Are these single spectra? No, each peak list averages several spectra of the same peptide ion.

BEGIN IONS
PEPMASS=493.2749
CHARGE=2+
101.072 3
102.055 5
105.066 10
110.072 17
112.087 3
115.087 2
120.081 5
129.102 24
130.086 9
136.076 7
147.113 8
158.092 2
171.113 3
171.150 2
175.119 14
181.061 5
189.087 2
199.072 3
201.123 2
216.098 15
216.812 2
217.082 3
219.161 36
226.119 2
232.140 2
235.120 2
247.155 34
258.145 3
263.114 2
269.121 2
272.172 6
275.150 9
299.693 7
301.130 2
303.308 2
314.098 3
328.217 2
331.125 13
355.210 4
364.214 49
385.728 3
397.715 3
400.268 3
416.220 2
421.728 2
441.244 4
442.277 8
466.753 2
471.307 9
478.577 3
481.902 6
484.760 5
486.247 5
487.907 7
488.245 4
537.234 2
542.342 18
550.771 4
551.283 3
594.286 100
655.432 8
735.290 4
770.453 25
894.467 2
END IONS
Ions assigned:
770.453 → y7+
542.342 → y5+
216.098 → b2+
175.119 → y1+
331.125 → b3+
471.307 → y4+
655.432 → y6+
272.172 → y2+
484.760 → precursor-NH3++
441.244 → y8-NH3++
101.072 → imm Q
400.268 → y3+
314.098 → b3-NH3+
385.728 → y7++
199.072 → b2-NH3+
112.087 → imm R-NH3
328.217 → y6++
158.092 → y1-NH3+
Best match: SQDLAAKPR, confident, 99%
Calculated mass: 984.5352 Da | Cleavages seen: 7 of 8

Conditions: Origin (species): Escherichia coli. Fragmentation was carried out by HCD.